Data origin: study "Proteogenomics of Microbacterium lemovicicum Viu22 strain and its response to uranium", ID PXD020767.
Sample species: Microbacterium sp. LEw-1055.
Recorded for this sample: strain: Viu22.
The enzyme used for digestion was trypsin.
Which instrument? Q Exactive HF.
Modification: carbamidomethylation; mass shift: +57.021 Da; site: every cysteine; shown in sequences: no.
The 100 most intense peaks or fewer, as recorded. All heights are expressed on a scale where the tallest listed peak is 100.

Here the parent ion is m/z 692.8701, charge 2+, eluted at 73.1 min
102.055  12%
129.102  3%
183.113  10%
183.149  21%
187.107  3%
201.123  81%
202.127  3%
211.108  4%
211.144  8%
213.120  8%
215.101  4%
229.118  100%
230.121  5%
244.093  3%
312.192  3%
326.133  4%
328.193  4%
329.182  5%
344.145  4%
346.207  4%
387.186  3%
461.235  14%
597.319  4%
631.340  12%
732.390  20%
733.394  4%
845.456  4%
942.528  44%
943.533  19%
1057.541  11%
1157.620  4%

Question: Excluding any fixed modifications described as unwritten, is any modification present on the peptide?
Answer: None to report.

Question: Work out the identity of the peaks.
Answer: y_3+ 346.207; y_4+ 461.235; y_6+ 631.340; y_7+ 732.390; y_9+ 942.528; y_10+ 1057.541; b_2+ 229.118; y_1-H2O+ 129.102; y_3-NH3+ 329.182; b_2-H2O+ 211.108; a_2+ 201.123; PL-CO internal 183.149; VD-CO internal 187.107; PL internal 211.144; VD internal 215.101; DQ internal 244.093; PLT internal 312.192; EVD-H2O internal 326.133; EVD internal 344.145; TGID internal 387.186; immonium E 102.055; a_2+ isotope 202.127; b_2+ isotope 230.121; y_7+ isotope 733.394; y_9+ isotope 943.533

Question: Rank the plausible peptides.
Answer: VEVDPLTGIDQAK
Assignment confidence: confident, 99%

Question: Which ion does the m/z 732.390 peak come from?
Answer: Ion y_7+ is the peak at m/z 732.390: the last 7 residues (TGIDQAK), charge 1+.

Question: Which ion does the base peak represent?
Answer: m/z 229.118, ion b_2+, the first 2 residues (VE), charge 1+.